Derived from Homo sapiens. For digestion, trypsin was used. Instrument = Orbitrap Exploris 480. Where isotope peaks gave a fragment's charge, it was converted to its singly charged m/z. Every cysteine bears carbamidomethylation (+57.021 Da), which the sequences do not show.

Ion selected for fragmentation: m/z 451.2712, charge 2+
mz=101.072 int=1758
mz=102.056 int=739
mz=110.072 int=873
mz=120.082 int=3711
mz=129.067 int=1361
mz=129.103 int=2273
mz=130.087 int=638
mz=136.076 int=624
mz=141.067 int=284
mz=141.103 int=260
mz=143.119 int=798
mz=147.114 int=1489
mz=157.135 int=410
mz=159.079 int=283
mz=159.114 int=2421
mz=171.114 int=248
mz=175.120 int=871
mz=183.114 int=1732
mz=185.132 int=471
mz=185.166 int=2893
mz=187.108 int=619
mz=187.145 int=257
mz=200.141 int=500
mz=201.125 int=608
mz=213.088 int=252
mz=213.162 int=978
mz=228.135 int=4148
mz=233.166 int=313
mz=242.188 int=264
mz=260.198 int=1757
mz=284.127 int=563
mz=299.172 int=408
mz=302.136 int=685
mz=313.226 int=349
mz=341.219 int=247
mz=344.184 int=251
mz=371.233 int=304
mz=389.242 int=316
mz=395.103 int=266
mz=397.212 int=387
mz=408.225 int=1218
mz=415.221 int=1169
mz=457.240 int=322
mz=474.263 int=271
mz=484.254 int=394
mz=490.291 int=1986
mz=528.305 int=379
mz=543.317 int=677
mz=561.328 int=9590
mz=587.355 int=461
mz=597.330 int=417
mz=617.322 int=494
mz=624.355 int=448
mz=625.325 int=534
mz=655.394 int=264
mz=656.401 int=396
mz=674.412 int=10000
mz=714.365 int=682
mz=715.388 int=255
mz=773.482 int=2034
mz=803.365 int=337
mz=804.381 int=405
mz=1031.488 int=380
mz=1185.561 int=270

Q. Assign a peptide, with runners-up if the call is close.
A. GAVIATELK - secure, 99%

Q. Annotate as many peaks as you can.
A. 147.114 (y(1)) | 260.198 (y(2)) | 389.242 (y(3)) | 490.291 (y(4)) | 561.328 (y(5)) | 674.412 (y(6)) | 773.482 (y(7)) | 129.067 (b(2)) | 228.135 (b(3)) | 341.219 (b(4)) | 129.103 (y(1)-H2O) | 130.087 (y(1)-NH3) | 242.188 (y(2)-H2O) | 371.233 (y(3)-H2O) | 543.317 (y(5)-H2O) | 656.401 (y(6)-H2O) | 101.072 (a(2)) | 200.141 (a(3)) | 313.226 (a(4)) | 143.119 (AV-CO internal) | 171.114 (AV internal) | 185.166 (VI-CO internal) | 213.162 (VI internal) | 284.127 (ATE-H2O internal) | 302.136 (ATE internal) | 344.184 (TEL internal) | 415.221 (IATE internal) | 102.056 (E immonium)

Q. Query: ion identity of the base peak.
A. The signal at m/z 674.412 is annotated y(6): the last 6 residues (IATELK), charge 1+.

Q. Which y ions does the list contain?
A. y1, y2, y3, y4, y5, y6 and y7.